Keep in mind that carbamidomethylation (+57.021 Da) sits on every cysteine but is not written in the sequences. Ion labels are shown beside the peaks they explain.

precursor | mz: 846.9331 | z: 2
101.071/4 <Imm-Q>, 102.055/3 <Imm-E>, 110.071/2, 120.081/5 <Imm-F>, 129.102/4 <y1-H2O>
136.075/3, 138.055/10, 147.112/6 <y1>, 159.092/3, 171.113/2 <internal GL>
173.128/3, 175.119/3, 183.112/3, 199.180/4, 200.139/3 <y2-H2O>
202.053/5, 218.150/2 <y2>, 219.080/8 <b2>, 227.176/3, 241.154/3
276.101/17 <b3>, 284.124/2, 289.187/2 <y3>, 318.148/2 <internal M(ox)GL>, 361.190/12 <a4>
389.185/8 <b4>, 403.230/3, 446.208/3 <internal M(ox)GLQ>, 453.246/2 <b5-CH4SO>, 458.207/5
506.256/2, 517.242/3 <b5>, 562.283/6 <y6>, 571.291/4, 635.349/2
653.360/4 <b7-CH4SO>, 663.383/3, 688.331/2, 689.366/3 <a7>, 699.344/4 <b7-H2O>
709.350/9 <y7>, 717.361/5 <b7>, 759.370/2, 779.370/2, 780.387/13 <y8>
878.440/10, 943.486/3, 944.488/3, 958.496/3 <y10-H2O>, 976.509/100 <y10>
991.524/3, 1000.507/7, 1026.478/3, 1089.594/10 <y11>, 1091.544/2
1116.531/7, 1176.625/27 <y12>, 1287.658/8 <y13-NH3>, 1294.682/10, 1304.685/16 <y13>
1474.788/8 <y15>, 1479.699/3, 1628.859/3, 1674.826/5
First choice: AM(ox)GLQSLPVAFGSEAAK (prob. 0.99)
Theoretical neutral mass: 1691.8553 Da
Error: -2.1 ppm
Cleavages seen: 12 of 16
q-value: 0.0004

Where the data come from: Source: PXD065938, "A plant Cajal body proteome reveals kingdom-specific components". The sample was taken from Nicotiana benthamiana. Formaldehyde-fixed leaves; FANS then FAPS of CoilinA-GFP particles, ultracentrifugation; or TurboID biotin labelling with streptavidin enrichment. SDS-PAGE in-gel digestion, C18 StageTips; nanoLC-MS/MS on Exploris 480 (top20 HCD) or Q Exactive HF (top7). Sample conditions: material: leaf nuclear fractions and isolated Cajal bodies; extract: fluorescence-activated sorted nuclei and particles, crosslink reversed; method: label-free, Orbitrap Exploris 480, top20 HCD; pooled peak list. Proteins were proteolysed with trypsin. Fragment m/z values are singly charged equivalents where a charge could be assigned, and as recorded otherwise.